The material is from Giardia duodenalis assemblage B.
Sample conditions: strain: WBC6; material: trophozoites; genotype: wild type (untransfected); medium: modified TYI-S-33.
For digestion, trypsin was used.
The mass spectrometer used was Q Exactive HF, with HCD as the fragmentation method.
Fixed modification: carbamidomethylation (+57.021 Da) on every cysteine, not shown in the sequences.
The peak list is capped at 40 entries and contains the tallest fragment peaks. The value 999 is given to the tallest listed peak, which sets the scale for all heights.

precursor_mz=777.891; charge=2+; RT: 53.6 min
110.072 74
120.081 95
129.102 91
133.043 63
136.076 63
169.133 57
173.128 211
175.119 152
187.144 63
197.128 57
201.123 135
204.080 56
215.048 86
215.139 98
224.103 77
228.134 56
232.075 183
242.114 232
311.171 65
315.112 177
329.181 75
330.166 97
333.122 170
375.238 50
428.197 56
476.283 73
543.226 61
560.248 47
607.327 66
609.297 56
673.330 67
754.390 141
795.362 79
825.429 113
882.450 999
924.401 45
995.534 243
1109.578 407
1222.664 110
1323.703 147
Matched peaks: [(175.119, "y1 +R"), (375.238, "y3 +SL"), (476.283, "y4 +T"), (607.327, "y5 +M"), (754.390, "y6 +F"), (825.429, "y7 +A"), (882.450, "y8 +G"), (995.534, "y9 +I"), (1109.578, "y10 +N"), (1222.664, "y11 +L"), (1323.703, "y12 +T"), (232.075, "b2 +AC"), (333.122, "b3 +T"), (560.248, "b5 +LN"), (673.330, "b6 +I"), (315.112, "b3-H2O"), (428.197, "b4-H2O"), (543.226, "b5-NH3"), (204.080, "a2"), (173.128, "SL-CO internal"), (187.144, "TL-CO internal"), (197.128, "TL-H2O internal"), (201.123, "SL internal"), (215.139, "TL internal"), (228.134, "LN internal"), (311.171, "TLN-H2O internal"), (329.181, "TLN internal"), (120.081, "imm F"), (133.043, "imm C(cam)")]
Top candidate: ACTLNIGAFMTSLR
P(correct): 99%
Alternatives: none close
PTMs: only the fixed ones
Chemical formula: C66H111N19O20S2
Intensity explained: 82%
Cleavages seen: 11 of 13
Residues whose order the peaks leave open: A1-C2, S12-L13